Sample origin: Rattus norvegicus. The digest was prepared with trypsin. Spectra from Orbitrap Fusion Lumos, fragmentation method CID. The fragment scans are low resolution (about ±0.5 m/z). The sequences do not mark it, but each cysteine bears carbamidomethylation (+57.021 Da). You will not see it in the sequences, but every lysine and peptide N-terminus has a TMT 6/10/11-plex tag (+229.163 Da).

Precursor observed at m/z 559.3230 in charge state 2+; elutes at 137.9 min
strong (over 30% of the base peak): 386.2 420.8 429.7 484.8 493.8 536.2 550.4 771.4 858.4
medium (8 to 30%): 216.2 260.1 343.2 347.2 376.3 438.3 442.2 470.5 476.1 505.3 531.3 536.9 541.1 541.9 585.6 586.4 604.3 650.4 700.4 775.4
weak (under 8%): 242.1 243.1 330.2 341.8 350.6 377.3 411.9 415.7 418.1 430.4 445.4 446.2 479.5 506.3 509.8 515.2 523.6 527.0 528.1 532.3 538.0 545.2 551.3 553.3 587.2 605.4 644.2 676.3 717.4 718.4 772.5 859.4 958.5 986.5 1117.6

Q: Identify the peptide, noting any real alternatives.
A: IVGSNASQL
Chance of being right: 99%
Other contenders: none found

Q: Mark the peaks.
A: {"260.1": "y2", "347.2": "y3", "418.1": "y4", "676.3": "y7", "775.4": "y8", "343.2": "b1", "442.2": "b2", "586.4": "b4", "700.4": "b5", "771.4": "b6", "858.4": "b7", "986.5": "b8", "242.1": "y2-H2O", "330.2": "y3-NH3", "515.2": "y5-NH3", "958.5": "a8", "550.4": "parent-H2O^2", "587.2": "b4 isotope", "772.5": "b6 isotope", "859.4": "b7 isotope"}

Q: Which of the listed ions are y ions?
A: y2, y3, y4, y7 and y8.

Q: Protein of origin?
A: Glycerol-3-phosphate dehydrogenase [NAD(+)], cytoplasmic (Gpd1, O35077), residues 21 to 29.

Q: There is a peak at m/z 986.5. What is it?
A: m/z 986.5: b8, the first 8 residues (IVGSNASQ), charge 1+.